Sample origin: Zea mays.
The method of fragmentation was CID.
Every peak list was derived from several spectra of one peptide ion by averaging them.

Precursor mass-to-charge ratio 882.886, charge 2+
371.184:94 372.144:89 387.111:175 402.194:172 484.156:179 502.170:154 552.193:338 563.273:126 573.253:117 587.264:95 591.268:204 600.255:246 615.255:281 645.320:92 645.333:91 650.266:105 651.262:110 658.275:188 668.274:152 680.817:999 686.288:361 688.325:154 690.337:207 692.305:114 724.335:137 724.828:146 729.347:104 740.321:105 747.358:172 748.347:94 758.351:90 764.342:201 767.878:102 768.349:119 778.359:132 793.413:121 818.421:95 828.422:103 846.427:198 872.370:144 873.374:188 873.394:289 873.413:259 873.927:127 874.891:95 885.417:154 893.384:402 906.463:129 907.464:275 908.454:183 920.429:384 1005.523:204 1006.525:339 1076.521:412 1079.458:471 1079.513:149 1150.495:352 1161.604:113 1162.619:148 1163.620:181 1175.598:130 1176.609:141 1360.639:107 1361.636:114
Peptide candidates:
1. DDSSPIAWDC[Carbamidomethyl]SAWVR, 99%
PTMs: carbamidomethylation on C10 | Molecular formula: C76H109N21O26S | Calculated mass: 1763.7573 Da | Order taken from the database: D1-S3, C10-R15
Ions assigned:
387.111,b4-H2O
484.156,b5-H2O
502.170,b5
587.264,a6
615.255,b6
668.274,b7-H2O
680.817,y11(2+)
686.288,b7
724.335,y12(2+)
724.828,y12(2+) isotope
778.359,y6
872.370,b8
893.384,y7
1079.458,y8
1150.495,y9
1360.639,y11
1361.636,y11 isotope